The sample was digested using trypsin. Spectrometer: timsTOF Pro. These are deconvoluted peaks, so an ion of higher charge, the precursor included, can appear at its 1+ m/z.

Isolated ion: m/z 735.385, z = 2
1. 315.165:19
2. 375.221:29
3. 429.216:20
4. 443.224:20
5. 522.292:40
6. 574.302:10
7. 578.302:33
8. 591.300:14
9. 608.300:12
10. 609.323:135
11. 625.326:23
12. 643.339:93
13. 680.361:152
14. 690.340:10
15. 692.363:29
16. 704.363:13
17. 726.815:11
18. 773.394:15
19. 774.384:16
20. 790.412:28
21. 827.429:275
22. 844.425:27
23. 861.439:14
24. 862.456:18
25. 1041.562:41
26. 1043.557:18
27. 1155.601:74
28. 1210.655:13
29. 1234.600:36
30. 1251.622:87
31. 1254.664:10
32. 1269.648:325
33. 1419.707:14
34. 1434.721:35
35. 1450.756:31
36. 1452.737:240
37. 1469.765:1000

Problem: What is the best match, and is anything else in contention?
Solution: SLNNK(hib)FASFIDK
Est. probability: 90%
Alternative assignments: -

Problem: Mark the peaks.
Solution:
- prec, 1469.765
- y10, 1269.648
- y7, 827.429
- y6, 680.361
- y5, 609.323
- b5, 643.339
- y10-18, 1251.622
- y9, 1155.601
- y8, 1041.562
- y4, 522.292
- y9^2+, 578.302
- y3, 375.221
- b6, 790.412
- b7-17, 844.425
- b5-18, 625.326
- internal NNK(hib), 443.224
- b3, 315.165
- b7, 861.439

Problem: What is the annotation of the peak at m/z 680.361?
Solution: m/z 680.361: y6, the last 6 residues (ASFIDK), charge 1+.